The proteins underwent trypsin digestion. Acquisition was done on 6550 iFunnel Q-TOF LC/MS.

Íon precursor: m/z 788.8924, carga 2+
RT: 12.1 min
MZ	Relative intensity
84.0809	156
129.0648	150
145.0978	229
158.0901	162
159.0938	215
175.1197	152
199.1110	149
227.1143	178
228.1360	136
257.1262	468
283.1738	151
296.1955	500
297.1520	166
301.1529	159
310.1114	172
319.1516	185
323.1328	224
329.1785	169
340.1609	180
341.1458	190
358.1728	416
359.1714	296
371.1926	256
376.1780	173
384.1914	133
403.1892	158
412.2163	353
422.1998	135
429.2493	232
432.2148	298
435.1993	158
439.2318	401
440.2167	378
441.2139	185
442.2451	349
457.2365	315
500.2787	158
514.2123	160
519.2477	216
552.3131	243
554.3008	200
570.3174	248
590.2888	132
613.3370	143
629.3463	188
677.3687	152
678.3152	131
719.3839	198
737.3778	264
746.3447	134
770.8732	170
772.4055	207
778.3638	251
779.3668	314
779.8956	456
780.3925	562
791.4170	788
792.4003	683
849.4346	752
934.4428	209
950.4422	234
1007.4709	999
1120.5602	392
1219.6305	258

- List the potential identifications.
  QGATVIGTATSASGAER
Reliability: 99%

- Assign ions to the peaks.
  1007.4709 = y11+; 780.3925 = precursor-NH3++; 257.1262 = b3+; 779.8956 = precursor-H2O++; 358.1728 = b4+; 439.2318 = b5-H2O+; 1120.5602 = y12+; 440.2167 = b5-NH3+; 457.2365 = b5+; 432.2148 = y4+; 1219.6305 = y13+; 778.3638 = y8+; 570.3174 = b6+; 552.3131 = b6-H2O+; 950.4422 = y10+; 519.2477 = y5+; 341.1458 = b4-NH3+; 340.1609 = b4-H2O+; 329.1785 = int(GATV); 158.0901 = a2+; 175.1197 = y1+; 129.0648 = int(GA); 590.2888 = y6+

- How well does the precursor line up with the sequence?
  Theoretical m/z 788.8999; mass error -9.5 ppm.

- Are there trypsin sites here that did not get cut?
  Missed sites: 0.

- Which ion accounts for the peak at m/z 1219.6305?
  Identity of m/z 1219.6305: y13+ - the last 13 residues (VIGTATSASGAER), charge 1+.

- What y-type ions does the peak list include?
  y1, y4, y5, y6, y8, y10, y11, y12 and y13.